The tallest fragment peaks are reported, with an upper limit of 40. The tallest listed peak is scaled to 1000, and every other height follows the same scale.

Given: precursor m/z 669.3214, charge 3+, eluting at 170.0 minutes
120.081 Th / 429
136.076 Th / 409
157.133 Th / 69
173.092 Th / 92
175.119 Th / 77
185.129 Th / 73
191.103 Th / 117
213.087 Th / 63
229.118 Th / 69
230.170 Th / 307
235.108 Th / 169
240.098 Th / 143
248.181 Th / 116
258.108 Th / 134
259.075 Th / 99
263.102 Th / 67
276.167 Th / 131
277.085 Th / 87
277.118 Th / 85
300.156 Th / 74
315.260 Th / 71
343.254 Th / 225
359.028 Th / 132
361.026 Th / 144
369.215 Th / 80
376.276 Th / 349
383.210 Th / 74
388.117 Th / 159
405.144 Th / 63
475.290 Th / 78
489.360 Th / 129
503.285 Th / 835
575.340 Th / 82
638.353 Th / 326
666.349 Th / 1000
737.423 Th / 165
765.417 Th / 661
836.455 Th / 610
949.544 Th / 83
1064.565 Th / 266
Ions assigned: 120.081 -> F immonium, 136.076 -> Y immonium, 157.133 -> int AL-CO, 173.092 -> y2-H2O, 185.129 -> int AL, 191.103 -> y2, 229.118 -> int LD, 230.170 -> cleaved tag, 235.108 -> int DF-CO, 240.098 -> int EQ-H2O, 258.108 -> int EQ, 259.075 -> int EM[Oxidation]-H2O, 263.102 -> int DF, 277.085 -> int EM[Oxidation], 277.118 -> int FE, 300.156 -> int ALD, 315.260 -> a1, 343.254 -> b1, 405.144 -> int QEM[Oxidation], 475.290 -> a2, 503.285 -> b2, 638.353 -> a3, 666.349 -> b3, 737.423 -> a4, 765.417 -> b4, 836.455 -> b5, 949.544 -> b6, 1064.565 -> b7
Possible peptides:
1) [TMT6plex]-LC[Carbamidomethyl]YVALDFEQEM[Oxidation]ATA (0.99)
Modified residues: a TMT 6/10/11-plex tag on the N-terminus, carbamidomethylation on C2 and oxidation on M12 | Calculated mass: 2004.9376 Da | Precursor mass error: +2.4 ppm | Explained intensity: 82% | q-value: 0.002 | Observed mass: 2004.942 Da | Termini: one end was not made by the enzyme | Order not shown by the fragments: F8-A13, T14-A15

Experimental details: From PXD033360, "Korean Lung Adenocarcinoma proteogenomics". Sample from Homo sapiens. Sample conditions: material: lung tissue; clinical group: never-smoker lung adenocarcinoma without EGFR or ALK alteration; extract: tryptic peptides, high-pH reversed-phase fraction, global proteome; fraction: 10. enzyme=trypsin. Note that the data were acquired on Q Exactive with HCD fragmentation.